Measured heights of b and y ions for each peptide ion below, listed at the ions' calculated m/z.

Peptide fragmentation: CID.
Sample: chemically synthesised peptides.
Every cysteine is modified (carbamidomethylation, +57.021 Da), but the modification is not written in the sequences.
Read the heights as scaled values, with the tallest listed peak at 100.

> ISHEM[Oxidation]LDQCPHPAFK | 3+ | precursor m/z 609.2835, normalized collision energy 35
183.113  0.8 <y3^2+>, 201.123  3.0 <b2>, 234.116  1.4 <b4^2+>, 294.181  7.9 <y2>, 300.169  4.2 <y5^2+>
307.634  0.4 <b5^2+>, 338.182  7.7 <b3>, 348.695  21.7 <y6^2+>, 364.176  2.5 <b6^2+>, 365.218  6.2 <y3>
421.689  12.2 <b7^2+>, 428.710  16.5 <y7^2+>, 462.271  63.6 <y4>, 467.225  10.8 <b4>, 485.719  24.4 <b8^2+>
492.740  33.3 <y8^2+>, 550.253  30.3 <y9^2+>, 565.734  42.9 <b9^2+>, 599.330  12.9 <y5>, 606.795  0.2 <y10^2+>
614.260  5.5 <b5>, 680.313  18.0 <y11^2+>, 682.790  44.1 <b11^2+>, 696.383  100.0 <y6>, 727.344  18.8 <b6>
731.316  7.1 <b12^2+>, 744.834  34.9 <y12^2+>, 766.835  22.6 <b13^2+>, 813.364  41.7 <y13^2+>, 840.369  73.4 <b14^2+>
842.371  54.0 <b7>, 856.413  27.0 <y7>, 856.880  27.0 <y14^2+>, 970.430  17.4 <b8>, 984.472  5.8 <y8>
1099.499  2.7 <y9>, 1130.460  10.1 <b9>, 1212.583  0.7 <y10>, 1227.513  0.5 <b10>, 1359.618  0.2 <y11>
1364.572  0.8 <b11>, 1488.661  0.2 <y12>

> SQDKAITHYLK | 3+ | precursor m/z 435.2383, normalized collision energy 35
147.113  6.5 <y1>, 212.134  0.4 <y3^2+>, 216.098  18.7 <b2>, 230.114  0.3 <b4^2+>, 260.197  3.9 <y2>
265.632  0.5 <b5^2+>, 280.663  16.6 <y4^2+>, 322.174  3.6 <b6^2+>, 331.125  22.4 <b3>, 331.187  22.4 <y5^2+>
372.698  2.9 <b7^2+>, 387.729  11.5 <y6^2+>, 441.227  7.0 <b8^2+>, 459.220  4.3 <b4>, 487.295  21.9 <y8^2+>
522.759  12.2 <b9^2+>, 530.257  14.2 <b5>, 544.809  100.0 <y9^2+>, 560.319  29.0 <y4>, 579.301  23.0 <b10^2+>
608.838  6.5 <y10^2+>, 643.341  16.5 <b6>, 661.367  31.9 <y5>, 744.389  5.8 <b7>, 774.451  5.5 <y6>
845.488  10.0 <y7>, 881.448  1.5 <b8>, 973.583  0.2 <y8>, 1044.511  0.2 <b9>

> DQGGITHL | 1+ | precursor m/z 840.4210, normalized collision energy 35
244.093  0.2 <b2>, 269.161  19.4 <y2>, 301.114  0.3 <b3>, 358.136  1.6 <b4>, 370.208  38.0 <y3>
471.220  3.4 <b5>, 483.293  5.1 <y4>, 540.314  8.8 <y5>, 572.267  9.0 <b6>, 597.336  39.9 <y6>
709.326  100.0 <b7>, 725.394  65.4 <y7>

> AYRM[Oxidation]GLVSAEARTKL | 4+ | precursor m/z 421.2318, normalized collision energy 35
132.102  0.5 <y1>, 173.120  0.2 <y4^3+>, 181.126  0.1 <y3^2+>, 196.108  0.1 <b3^2+>, 235.108  1.8 <b2>
259.176  0.2 <y4^2+>, 260.197  0.2 <y2>, 263.492  0.1 <y7^3+>, 269.626  1.2 <b4^2+>, 292.503  3.5 <y8^3+>
294.695  16.2 <y5^2+>, 298.136  1.1 <b5^2+>, 325.526  13.9 <y9^3+>, 354.679  38.7 <b6^2+>, 359.216  2.9 <y6^2+>
361.245  0.5 <y3>, 363.221  1.5 <y10^3+>, 391.209  4.0 <b3>, 394.735  12.8 <y7^2+>, 404.213  14.4 <b7^2+>
431.239  1.1 <y12^3+>, 438.251  100.0 <y8^2+>, 447.729  1.5 <b8^2+>, 474.910  0.9 <b13^3+>, 483.247  44.2 <b9^2+>
483.273  44.2 <y13^3+>, 487.785  99.4 <y9^2+>, 517.346  4.9 <y4>, 537.628  12.2 <y14^3+>, 538.244  9.0 <b4>
544.327  2.8 <y10^2+>, 547.769  2.4 <b10^2+>, 572.838  3.1 <y11^2+>, 583.287  0.4 <b11^2+>, 588.383  1.6 <y5>
595.266  2.7 <b5>, 646.356  1.0 <y12^2+>, 708.350  9.1 <b6>, 717.425  1.6 <y6>, 724.406  0.1 <y13^2+>
788.462  0.9 <y7>, 807.418  1.2 <b7>, 875.495  0.3 <y8>, 894.450  0.1 <b8>, 965.487  0.1 <b9>

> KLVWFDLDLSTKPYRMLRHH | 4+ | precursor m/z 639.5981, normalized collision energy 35
188.112  0.1 <y4^3+>, 225.122  2.0 <y3^2+>, 231.792  0.2 <y5^3+>, 242.186  2.0 <b2>, 264.171  0.2 <b4^2+>
293.136  0.7 <y2>, 338.180  0.6 <y7^3+>, 341.255  3.5 <b3>, 347.184  0.2 <y5^2+>, 370.531  0.9 <y8^3+>
395.218  2.5 <b6^2+>, 413.229  1.5 <y9^3+>, 425.235  1.3 <y6^2+>, 446.912  2.2 <y10^3+>, 449.237  2.1 <y3>
475.923  6.7 <y11^3+>, 506.767  1.9 <y7^2+>, 509.274  2.2 <b8^2+>, 527.334  5.9 <b4>, 551.960  6.6 <y13^3+>
555.293  20.3 <y8^2+>, 562.321  2.3 <y4>, 565.816  2.2 <b9^2+>, 569.643  1.9 <b14^3+>, 589.654  18.8 <y14^3+>
609.332  3.7 <b10^2+>, 619.340  11.8 <y9^2+>, 621.677  12.7 <b15^3+>, 627.997  11.5 <y15^3+>, 665.357  1.7 <b16^3+>
669.864  18.0 <y10^2+>, 674.402  3.8 <b5>, 693.361  6.4 <y5>, 703.052  0.7 <b17^3+>, 713.380  36.4 <y11^2+>
739.046  46.7 <y17^3+>, 755.086  4.3 <b18^3+>, 769.922  21.0 <y12^2+>, 772.430  100.0 <b13^2+>, 789.429  10.4 <b6>
800.772  10.2 <b19^3+>, 809.763  68.2 <y19^3+>, 827.436  18.6 <y13^2+>, 849.462  1.7 <y6>, 883.978  9.2 <y14^2+>
902.513  2.6 <b7>, 941.491  15.1 <y15^2+>, 997.532  0.9 <b16^2+>, 1012.526  1.0 <y7>, 1015.025  20.7 <y16^2+>
1017.540  19.8 <b8>, 1054.074  0.5 <b17^2+>, 1108.065  8.7 <y17^2+>, 1109.578  4.3 <y8>, 1130.625  2.0 <b9>
1157.599  0.4 <y18^2+>, 1200.654  0.2 <b19^2+>, 1217.656  0.4 <b10>, 1237.673  0.1 <y9>, 1318.704  0.7 <b11>
1446.799  0.1 <b12>

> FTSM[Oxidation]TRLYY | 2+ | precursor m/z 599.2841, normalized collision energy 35
182.081  9.0 <y1>, 249.123  16.7 <b2>, 336.155  0.7 <b3>, 345.145  28.1 <y2>, 358.192  0.1 <y5^2+>
370.673  3.3 <b6^2+>, 427.215  5.9 <b7^2+>, 431.710  1.2 <y6^2+>, 458.229  7.7 <y3>, 475.226  15.1 <y7^2+>
483.191  4.0 <b4>, 508.747  100.0 <b8^2+>, 525.750  4.7 <y8^2+>, 584.238  3.2 <b5>, 614.330  7.9 <y4>
715.377  12.8 <y5>, 740.340  20.6 <b6>, 853.424  47.8 <b7>, 862.413  8.6 <y6>, 949.445  51.3 <y7>
1016.487  42.1 <b8>, 1050.492  4.5 <y8>

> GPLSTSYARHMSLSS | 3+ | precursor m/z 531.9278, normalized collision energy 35
155.081  2.1 <b2>, 193.082  3.0 <y2>, 268.166  8.6 <b3>, 306.166  0.8 <y3>, 331.152  1.0 <y6^2+>
355.198  3.3 <b4>, 393.198  1.8 <y4>, 409.203  4.7 <y7^2+>, 456.245  5.2 <b5>, 467.243  1.8 <b9^2+>
526.253  0.4 <y9^2+>, 535.773  0.4 <b10^2+>, 543.277  0.4 <b6>, 569.769  7.5 <y10^2+>, 601.293  4.4 <b11^2+>
620.293  22.7 <y11^2+>, 644.809  7.5 <b12^2+>, 661.297  1.1 <y6>, 663.809  68.5 <y12^2+>, 701.351  34.8 <b13^2+>
706.341  0.7 <b7>, 720.351  100.0 <y13^2+>, 744.867  45.9 <b14^2+>, 768.877  1.4 <y14^2+>, 777.378  0.3 <b8>
817.398  1.0 <y7>, 888.436  0.7 <y8>, 933.479  0.3 <b9>, 1051.499  0.2 <y9>, 1070.538  0.1 <b10>
1138.531  0.1 <y10>, 1239.579  0.1 <y11>

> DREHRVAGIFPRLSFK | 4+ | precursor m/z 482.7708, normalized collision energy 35
147.113  3.2 <y1>, 180.084  0.1 <b4^3+>, 191.110  0.2 <y3^2+>, 201.093  1.3 <b3^2+>, 217.471  0.7 <y5^3+>
232.117  0.1 <b5^3+>, 249.822  0.1 <y6^3+>, 265.140  0.2 <b6^3+>, 269.622  1.1 <b4^2+>, 272.135  2.3 <b2>
288.819  0.3 <b7^3+>, 294.181  1.4 <y2>, 298.845  0.2 <y7^3+>, 325.703  0.6 <y5^2+>, 336.539  1.5 <y8^3+>
345.521  0.2 <b9^3+>, 347.673  5.0 <b5^2+>, 355.547  1.1 <y9^3+>, 374.229  3.5 <y6^2+>, 379.226  0.4 <y10^3+>
381.213  1.4 <y3>, 394.544  0.8 <b10^3+>, 397.207  1.1 <b6^2+>, 401.178  23.6 <b3>, 412.248  0.9 <y11^3+>
426.895  0.8 <b11^3+>, 432.725  1.5 <b7^2+>, 447.763  3.9 <y7^2+>, 461.236  7.4 <b8^2+>, 464.282  13.6 <y12^3+>
494.297  1.5 <y4>, 504.305  8.3 <y8^2+>, 509.968  100.0 <y13^3+>, 516.623  1.8 <b13^3+>, 517.778  19.4 <b9^2+>
532.816  2.4 <y9^2+>, 538.237  1.3 <b4>, 545.634  30.0 <b14^3+>, 552.983  4.0 <y14^3+>, 568.335  4.1 <y10^2+>
591.312  8.8 <b10^2+>, 605.016  1.6 <y15^3+>, 617.869  8.4 <y11^2+>, 639.839  0.8 <b11^2+>, 650.398  2.1 <y5>
694.338  0.6 <b5>, 695.919  1.5 <y12^2+>, 747.451  6.3 <y6>, 764.449  0.7 <y13^2+>, 774.431  0.1 <b13^2+>
793.406  0.2 <b6>, 817.947  1.4 <b14^2+>, 864.443  0.1 <b7>, 891.482  0.1 <b15^2+>, 894.520  1.1 <y7>
907.021  0.1 <y15^2+>, 921.465  0.1 <b8>, 1007.604  0.3 <y8>, 1064.625  0.3 <y9>, 1135.662  0.1 <y10>
1234.731  0.1 <y11>, 1278.670  0.1 <b11>

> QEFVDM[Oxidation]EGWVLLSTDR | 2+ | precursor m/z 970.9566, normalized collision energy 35
290.146  2.0 <y2>, 391.194  8.8 <y3>, 405.177  5.8 <b3>, 478.226  82.4 <y4>, 495.274  0.7 <y8^2+>
504.245  4.9 <b4>, 591.310  53.8 <y5>, 619.272  4.7 <b5>, 704.394  100.0 <y6>, 719.338  5.9 <y12^2+>
766.308  6.6 <b6>, 768.872  2.8 <y13^2+>, 803.462  59.7 <y7>, 842.406  25.2 <y14^2+>, 895.350  10.5 <b7>
906.927  8.4 <y15^2+>, 989.541  13.0 <y8>, 1046.563  36.7 <y9>, 1138.451  9.4 <b9>, 1175.605  16.7 <y10>
1237.519  20.9 <b10>, 1322.641  21.6 <y11>, 1350.604  14.7 <b11>, 1437.668  31.2 <y12>, 1463.688  18.9 <b12>
1536.736  7.5 <y13>, 1550.720  3.2 <b13>, 1651.767  0.1 <b14>, 1683.805  7.9 <y14>, 1766.794  2.0 <b15>

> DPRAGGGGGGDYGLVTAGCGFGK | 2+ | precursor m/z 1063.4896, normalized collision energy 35
351.203  0.3 <y3>, 369.188  0.1 <b3>, 408.224  0.8 <y4>, 440.225  0.1 <b4>, 449.194  0.1 <b11^2+>
497.247  0.2 <b5>, 533.771  0.1 <y11^2+>, 554.268  0.1 <b6>, 559.237  0.1 <b13^2+>, 568.255  0.8 <y5>
611.290  0.1 <b7>, 615.303  0.1 <y12^2+>, 615.779  0.1 <b14^2+>, 625.276  3.8 <y6>, 665.313  0.1 <b15^2+>
668.311  0.2 <b8>, 672.816  0.1 <y13^2+>, 696.313  2.6 <y7>, 701.327  0.1 <y14^2+>, 715.837  0.1 <b16^2+>
725.333  0.1 <b9>, 729.838  0.1 <y15^2+>, 758.348  0.1 <y16^2+>, 779.866  0.4 <b18^2+>, 782.354  15.7 <b10>
786.859  0.1 <y17^2+>, 797.361  6.5 <y8>, 815.370  0.1 <y18^2+>, 843.881  0.1 <y19^2+>, 859.881  0.1 <b19^2+>
879.399  0.4 <y20^2+>, 888.392  0.2 <b20^2+>, 896.429  2.5 <y9>, 897.381  4.3 <b11>, 957.450  2.4 <y21^2+>
961.926  0.7 <b21^2+>, 1005.976  100.0 <y22^2+>, 1066.535  1.0 <y11>, 1117.466  0.4 <b13>, 1229.598  17.4 <y12>
1230.550  10.7 <b14>, 1329.618  1.7 <b15>, 1344.625  0.4 <y13>, 1401.647  0.3 <y14>, 1430.666  0.6 <b16>
1458.668  0.3 <y15>, 1501.703  1.0 <b17>, 1515.690  0.3 <y16>, 1558.724  0.2 <b18>, 1572.711  0.2 <y17>
1629.733  0.2 <y18>, 1686.754  0.4 <y19>, 1718.755  0.2 <b19>, 1757.791  0.9 <y20>, 1775.777  0.1 <b20>
1922.845  0.1 <b21>, 1979.866  0.1 <b22>

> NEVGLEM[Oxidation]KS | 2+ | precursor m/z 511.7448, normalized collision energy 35
234.145  4.0 <y2>, 244.093  47.0 <b2>, 255.615  0.1 <y4^2+>, 312.157  0.8 <y5^2+>, 340.668  0.5 <y6^2+>
343.161  54.5 <b3>, 381.180  12.7 <y3>, 390.202  4.0 <y7^2+>, 400.183  6.0 <b4>, 454.723  3.3 <y8^2+>
459.223  41.7 <b8^2+>, 623.307  7.7 <y5>, 642.309  4.6 <b6>, 680.328  100.0 <y6>, 779.397  87.3 <y7>
789.345  9.2 <b7>, 908.439  0.9 <y8>, 917.440  2.3 <b8>

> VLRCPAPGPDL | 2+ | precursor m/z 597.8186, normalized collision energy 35
213.160  1.6 <b2>, 247.129  0.2 <y2>, 313.676  0.1 <b5^2+>, 344.182  4.9 <y3>, 349.194  0.4 <b6^2+>
369.261  4.2 <b3>, 397.721  0.3 <b7^2+>, 401.203  1.5 <y4>, 426.231  0.5 <b8^2+>, 474.758  1.5 <b9^2+>
491.742  1.9 <y9^2+>, 498.256  90.8 <y5>, 529.292  3.9 <b4>, 532.271  12.8 <b10^2+>, 548.284  1.3 <y10^2+>
569.293  1.6 <y6>, 626.344  0.8 <b5>, 666.346  3.1 <y7>, 697.381  100.0 <b6>, 794.434  1.9 <b7>
826.376  4.1 <y8>, 851.456  5.9 <b8>, 948.508  0.1 <b9>, 982.477  7.5 <y9>, 1063.535  0.3 <b10>
1095.562  0.2 <y10>